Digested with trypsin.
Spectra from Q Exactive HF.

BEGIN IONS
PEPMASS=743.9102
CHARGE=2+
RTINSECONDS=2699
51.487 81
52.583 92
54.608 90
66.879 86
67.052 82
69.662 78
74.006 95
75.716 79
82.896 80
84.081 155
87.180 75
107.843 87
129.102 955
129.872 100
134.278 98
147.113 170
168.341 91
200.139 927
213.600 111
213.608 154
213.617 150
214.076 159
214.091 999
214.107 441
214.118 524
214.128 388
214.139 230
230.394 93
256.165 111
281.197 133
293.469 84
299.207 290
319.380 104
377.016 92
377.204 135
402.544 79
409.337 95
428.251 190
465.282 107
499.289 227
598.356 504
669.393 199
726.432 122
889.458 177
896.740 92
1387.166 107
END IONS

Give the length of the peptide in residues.
Number of residues: 14.

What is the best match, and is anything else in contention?
AKVEAVAAEIQTEK (prob. 0.99)

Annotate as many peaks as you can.
* 147.113 = y1
* 377.204 = y3
* 889.458 = y8
* 200.139 = b2
* 299.207 = b3
* 428.251 = b4
* 499.289 = b5
* 598.356 = b6
* 669.393 = b7
* 129.102 = y1-H2O
* 281.197 = b3-H2O
* 84.081 = Imm-K-NH3

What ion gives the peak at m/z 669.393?
You are looking at b7 at m/z 669.393, which corresponds to the first 7 residues (AKVEAVA), charge 1+.

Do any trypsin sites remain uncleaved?
1, C-terminal to K2.

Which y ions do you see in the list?
y1, y3 and y8.

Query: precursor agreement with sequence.
The theoretical value, m/z 743.9092, yields a relative error of +1.3 ppm.